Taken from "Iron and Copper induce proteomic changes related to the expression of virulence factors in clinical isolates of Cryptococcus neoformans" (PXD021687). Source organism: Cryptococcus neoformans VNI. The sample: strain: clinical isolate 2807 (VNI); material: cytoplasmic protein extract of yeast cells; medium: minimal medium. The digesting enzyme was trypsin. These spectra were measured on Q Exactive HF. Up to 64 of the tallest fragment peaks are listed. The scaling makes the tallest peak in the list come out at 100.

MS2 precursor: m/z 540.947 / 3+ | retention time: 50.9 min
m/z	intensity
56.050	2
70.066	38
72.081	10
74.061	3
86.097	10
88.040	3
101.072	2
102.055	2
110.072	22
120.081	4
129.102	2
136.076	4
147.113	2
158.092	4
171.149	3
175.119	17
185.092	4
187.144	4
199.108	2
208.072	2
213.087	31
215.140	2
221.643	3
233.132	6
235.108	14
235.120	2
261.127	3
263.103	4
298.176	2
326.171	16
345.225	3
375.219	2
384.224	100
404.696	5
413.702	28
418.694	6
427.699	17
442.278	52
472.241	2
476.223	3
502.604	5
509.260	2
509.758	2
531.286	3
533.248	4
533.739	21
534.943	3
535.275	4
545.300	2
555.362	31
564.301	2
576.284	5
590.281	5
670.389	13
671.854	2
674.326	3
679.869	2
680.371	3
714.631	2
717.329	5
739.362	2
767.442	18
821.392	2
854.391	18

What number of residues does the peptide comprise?
It has 14 residues.

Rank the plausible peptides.
DFNRPSHPDLPAVR - 99%

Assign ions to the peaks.
  70.066 imm(P)
  72.081 imm(V)
  86.097 imm(L/I)
  88.040 a1
  110.072 imm(H)
  120.081 imm(F)
  158.092 y1-NH3
  175.119 y1
  185.092 int PS
  213.087 int PD
  221.643 y4++
  235.108 a2
  235.120 int HP
  263.103 b2
  326.171 int PDL
  345.225 y3
  375.219 y7-H2O++
  384.224 y7++
  418.694 b7-H2O++
  427.699 b7++
  442.278 y4
  476.223 b8++
  502.604 y13+++
  533.248 b4
  533.739 b9++
  534.943 precursor-H2O+++
  535.275 precursor-NH3+++
  555.362 y5
  590.281 b10++
  670.389 y6
  674.326 b12++
  679.869 y12++
  680.371 y12++ iso1
  717.329 b6
  767.442 y7
  854.391 b7